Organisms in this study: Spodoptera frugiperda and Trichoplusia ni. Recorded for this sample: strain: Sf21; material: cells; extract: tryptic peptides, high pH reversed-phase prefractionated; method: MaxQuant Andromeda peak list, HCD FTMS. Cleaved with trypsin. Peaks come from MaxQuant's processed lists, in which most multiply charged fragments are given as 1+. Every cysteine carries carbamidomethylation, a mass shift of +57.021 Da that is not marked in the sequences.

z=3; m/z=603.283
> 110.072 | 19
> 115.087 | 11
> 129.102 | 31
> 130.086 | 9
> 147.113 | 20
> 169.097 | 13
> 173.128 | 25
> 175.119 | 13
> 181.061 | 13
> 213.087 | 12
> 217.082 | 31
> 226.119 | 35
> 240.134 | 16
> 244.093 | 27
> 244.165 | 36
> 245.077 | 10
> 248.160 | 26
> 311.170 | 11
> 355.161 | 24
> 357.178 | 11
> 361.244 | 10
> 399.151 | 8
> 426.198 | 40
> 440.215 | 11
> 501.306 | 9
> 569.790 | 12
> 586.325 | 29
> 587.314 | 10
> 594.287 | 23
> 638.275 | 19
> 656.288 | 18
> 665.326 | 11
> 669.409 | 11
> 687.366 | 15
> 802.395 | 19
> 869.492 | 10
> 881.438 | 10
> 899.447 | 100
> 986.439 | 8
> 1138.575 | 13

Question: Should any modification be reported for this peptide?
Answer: Nope.

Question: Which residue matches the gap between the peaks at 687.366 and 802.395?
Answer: Difference 115.029, in line with aspartate (D) (residue mass 115.027).

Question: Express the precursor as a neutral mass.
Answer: The neutral mass is 1806.827 Da, from (m/z − 1.00728) × 3.

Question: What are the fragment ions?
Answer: y(1)+ +K 147.113, y(2)+ +P 244.165, y(4)+ +KE 501.306, y(6)+ +AD 687.366, y(7)+ +D 802.395, y(8)+ +P 899.447, y(11)+ +PAA 1138.575, y(11)++ 569.790, b(2)+ +DE 245.077, y(1)-H2O+ 129.102, y(1)-NH3+ 130.086, y(8)-H2O+ 881.438, a(2)+ 217.082, int(APA) 240.134, int(APAA) 311.170, int(EPQ) 355.161, int(PDAD) 399.151, int(PQEA) 426.198, int(PQEAPA) 594.287, int(PDADKE) 656.288

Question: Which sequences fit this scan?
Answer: DEPQEAPAAPDADKEPK [99%]

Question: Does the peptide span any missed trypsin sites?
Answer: The peptide has 1, after K14.

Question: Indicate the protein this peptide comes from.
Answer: SWI/SNF complex subunit SMARCC2 isoform X1 (LOC118278285, A0A9R0ESI7, Spodoptera frugiperda), residues 772 to 788 (other genes whose proteins hold it: 1).